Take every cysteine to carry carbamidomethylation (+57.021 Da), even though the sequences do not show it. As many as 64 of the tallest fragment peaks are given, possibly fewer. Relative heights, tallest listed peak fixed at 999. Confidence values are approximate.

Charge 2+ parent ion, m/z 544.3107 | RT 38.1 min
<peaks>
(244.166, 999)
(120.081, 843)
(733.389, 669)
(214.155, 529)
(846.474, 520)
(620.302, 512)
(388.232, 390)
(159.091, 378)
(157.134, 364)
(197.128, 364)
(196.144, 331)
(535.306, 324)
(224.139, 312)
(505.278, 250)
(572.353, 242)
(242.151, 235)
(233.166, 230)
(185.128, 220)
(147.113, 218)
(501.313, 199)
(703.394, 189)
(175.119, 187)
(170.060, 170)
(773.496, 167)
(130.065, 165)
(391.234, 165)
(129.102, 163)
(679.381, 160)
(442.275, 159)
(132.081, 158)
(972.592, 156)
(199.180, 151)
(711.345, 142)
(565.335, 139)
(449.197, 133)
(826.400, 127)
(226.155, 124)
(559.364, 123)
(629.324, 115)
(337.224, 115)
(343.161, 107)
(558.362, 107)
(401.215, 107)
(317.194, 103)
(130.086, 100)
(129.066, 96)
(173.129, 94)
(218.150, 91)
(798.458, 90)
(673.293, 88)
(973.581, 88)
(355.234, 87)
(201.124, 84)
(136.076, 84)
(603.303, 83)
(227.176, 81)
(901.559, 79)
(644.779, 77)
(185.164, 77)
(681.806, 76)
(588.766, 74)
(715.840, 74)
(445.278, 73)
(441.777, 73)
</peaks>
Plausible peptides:
1) QLIIDNFPK (almost certain)
Modifications: none; Elemental formula: C51H82N12O14; Calculated monoisotopic mass: 1086.6073 Da; Intensity explained: 51%; From protein: D-2-hydroxyglutarate dehydrogenase (ydiJ, P77748); Location: 226-234; Measured neutral mass: 1086.607 Da; Order taken from the database: Q1-L2
Assigned peaks: 120.081: imm(F), 129.102: y1-H2O, 130.086: y1-NH3, 147.113: y1, 199.180: int(LI-CO), 214.155: a2, 224.139: b2-H2O, 226.155: y2-H2O, 227.176: int(LI), 242.151: b2, 244.166: y2, 337.224: b3-H2O, 343.161: int(IDN), 355.234: b3, 391.234: y3, 505.278: y4, 535.306: parent-H2O^2, 565.335: b5-H2O, 620.302: y5, 679.381: b6-H2O, 733.389: y6, 846.474: y7
Probably co-isolated: WSLVGEHNMHNGLMAIAAAR [z=4] - 175.119: y1, 317.194: y3, 388.232: y4, 501.313: y5, 572.353: y6, 703.394: y7

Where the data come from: Species listed for the study: Escherichia coli and Saccharomyces cerevisiae. The sample: material: recombinant Trx-Pol32 RBM (aa 248-264) fusion protein expressed in E. coli; treatment: in vitro kinase reaction with TAP-tagged Cdc5. Protease for the digest: trypsin. Precursors were fragmented using HCD; instrument: Orbitrap Exploris 480.